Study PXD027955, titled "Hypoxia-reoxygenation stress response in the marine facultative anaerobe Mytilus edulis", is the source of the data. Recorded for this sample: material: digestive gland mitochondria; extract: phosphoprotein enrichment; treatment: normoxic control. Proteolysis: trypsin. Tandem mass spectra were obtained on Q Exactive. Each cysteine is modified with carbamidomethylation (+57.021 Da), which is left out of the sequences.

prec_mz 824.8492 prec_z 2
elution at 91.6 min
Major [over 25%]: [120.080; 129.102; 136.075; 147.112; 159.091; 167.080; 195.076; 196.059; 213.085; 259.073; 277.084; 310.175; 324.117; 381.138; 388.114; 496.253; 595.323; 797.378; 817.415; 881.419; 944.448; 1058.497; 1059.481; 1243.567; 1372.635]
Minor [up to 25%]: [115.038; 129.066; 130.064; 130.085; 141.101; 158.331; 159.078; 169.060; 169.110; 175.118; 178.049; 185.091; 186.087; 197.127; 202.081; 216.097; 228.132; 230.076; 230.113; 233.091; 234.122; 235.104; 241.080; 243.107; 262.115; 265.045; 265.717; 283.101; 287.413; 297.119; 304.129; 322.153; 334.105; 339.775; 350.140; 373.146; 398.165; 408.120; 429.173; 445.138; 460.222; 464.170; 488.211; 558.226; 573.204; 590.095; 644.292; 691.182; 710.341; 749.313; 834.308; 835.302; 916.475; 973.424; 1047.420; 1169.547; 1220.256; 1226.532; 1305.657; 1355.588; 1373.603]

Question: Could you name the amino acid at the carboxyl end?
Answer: Lysine (K).

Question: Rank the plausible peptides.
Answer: EM[+15.9949]EGQNFSDVWYK
Confidence: near certain

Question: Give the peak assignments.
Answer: [(120.080, "imm F"), (129.102, "y1-H2O"), (130.085, "y1-NH3"), (136.075, "imm Y"), (147.112, "y1"), (159.091, "imm W"), (186.087, "int GQ"), (213.085, "b2-CH4SO"), (234.122, "int NF-CO"), (243.107, "int QN"), (259.073, "b2-H2O"), (262.115, "int NF"), (277.084, "b2"), (310.175, "y2"), (334.105, "int M[+15.9949]EG"), (388.114, "b3-H2O"), (429.173, "int EGQN"), (445.138, "b4-H2O"), (488.211, "int SDVW"), (496.253, "y3"), (573.204, "b5-H2O"), (595.323, "y4"), (710.341, "y5"), (797.378, "y6"), (834.308, "b7-H2O"), (835.302, "b7-NH3"), (944.448, "y7"), (1058.497, "y8"), (1226.532, "y10-NH3"), (1243.567, "y10"), (1355.588, "y11-NH3")]

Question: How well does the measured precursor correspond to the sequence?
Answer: Compared with the calculated m/z (824.8510), the error amounts to -2.2 ppm.

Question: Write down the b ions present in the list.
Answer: b2.